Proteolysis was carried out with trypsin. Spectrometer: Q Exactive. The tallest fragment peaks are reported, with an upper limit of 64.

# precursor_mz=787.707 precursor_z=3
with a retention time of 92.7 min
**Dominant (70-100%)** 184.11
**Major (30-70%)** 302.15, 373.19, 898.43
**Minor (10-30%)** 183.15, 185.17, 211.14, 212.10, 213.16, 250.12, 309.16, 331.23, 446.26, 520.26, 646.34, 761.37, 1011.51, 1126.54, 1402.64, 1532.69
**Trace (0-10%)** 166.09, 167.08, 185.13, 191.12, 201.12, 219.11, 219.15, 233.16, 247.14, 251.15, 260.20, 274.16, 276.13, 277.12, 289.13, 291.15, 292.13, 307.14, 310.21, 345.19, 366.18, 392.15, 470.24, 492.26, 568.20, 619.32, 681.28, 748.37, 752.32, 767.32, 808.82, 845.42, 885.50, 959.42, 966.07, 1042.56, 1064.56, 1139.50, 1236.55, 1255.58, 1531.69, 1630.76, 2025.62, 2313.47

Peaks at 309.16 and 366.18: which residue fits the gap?
The two peaks differ by 57.02; this matches glycine (G), residue mass 57.02.

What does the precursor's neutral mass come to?
That works out to 2360.099 Da: (m/z − 1.00728) × 3.

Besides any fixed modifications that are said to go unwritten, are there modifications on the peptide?
No reportable modification.

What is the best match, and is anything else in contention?
1) NPPGFAFVEFEDLHDAEDAIK: 99%

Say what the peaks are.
{"y2": 260.20, "y3": 331.23, "y4": 446.26, "y6": 646.34, "y7": 761.37, "y8": 898.43, "y9": 1011.51, "y10": 1126.54, "y11": 1255.58, "y12": 1402.64, "y13": 1531.69, "y14": 1630.76, "b2": 212.10, "b3": 309.16, "b4": 366.18, "b3-H2O": 291.15, "b3-NH3": 292.13, "a2": 184.11, "int(AI)": 185.13, "int(FA-CO)": 191.12, "int(FA)": 219.11, "int(FV-CO)": 219.15, "int(FV)": 247.14, "int(LH)": 251.15, "int(GFA)": 276.13, "int(EF)": 277.12, "int(PGF)": 302.15, "int(PGFA)": 373.19, "int(FED)": 392.15, "int(PPGFA)": 470.24, "int(PGFAF)": 520.26, "int(PGFAFV)": 619.32}

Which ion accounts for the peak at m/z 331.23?
For m/z 331.23, the assignment is y3: the last 3 residues (AIK), charge 1+.

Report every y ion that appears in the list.
y2, y3, y4, y6, y7, y8, y9, y10, y11, y12, y13 and y14.

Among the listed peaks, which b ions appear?
b2, b3 and b4.

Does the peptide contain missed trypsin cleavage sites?
Zero.